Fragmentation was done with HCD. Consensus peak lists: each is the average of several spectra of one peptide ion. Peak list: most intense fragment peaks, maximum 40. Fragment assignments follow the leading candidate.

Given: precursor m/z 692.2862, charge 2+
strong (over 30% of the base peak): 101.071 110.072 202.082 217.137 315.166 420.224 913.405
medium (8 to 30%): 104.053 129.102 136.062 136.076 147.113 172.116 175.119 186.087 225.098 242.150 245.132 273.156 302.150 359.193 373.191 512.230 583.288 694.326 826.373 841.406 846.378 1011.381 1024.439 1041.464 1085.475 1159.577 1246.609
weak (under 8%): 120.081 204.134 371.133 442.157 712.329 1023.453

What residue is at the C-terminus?
It is lysine (K).

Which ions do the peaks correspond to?
y1 +K (147.113) | y2 +G (204.134) | y3 +S[Phospho] (371.133) | y8 (1011.381) | b2 +ML (245.132) | b3 +Q (373.191) | y1-H2O (129.102) | y3-H3PO4 (273.156) | y4-H3PO4 (420.224) | y5-H3PO4 (583.288) | y6-H3PO4 (712.329) | y7-H3PO4 (826.373) | y8-H3PO4 (913.405) | y9-H3PO4 (1041.464) | a2 (217.137) | SN internal (202.082) | LQ internal (242.150) | imm(Q) (101.071) | imm(M) (104.053) | imm(F) (120.081) | imm(Y) (136.076)

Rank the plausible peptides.
  MLQSNEYFS[Phospho]GK [very strong, 99%]

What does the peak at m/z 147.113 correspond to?
The signal at m/z 147.113 is annotated y1: the last residue (K), charge 1+.

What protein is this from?
Pyrimidine/purine nucleoside phosphorylase (ppnP, P0C037), residues 1 to 11.

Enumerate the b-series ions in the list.
b2 and b3.

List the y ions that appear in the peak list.
y1, y2, y3 and y8.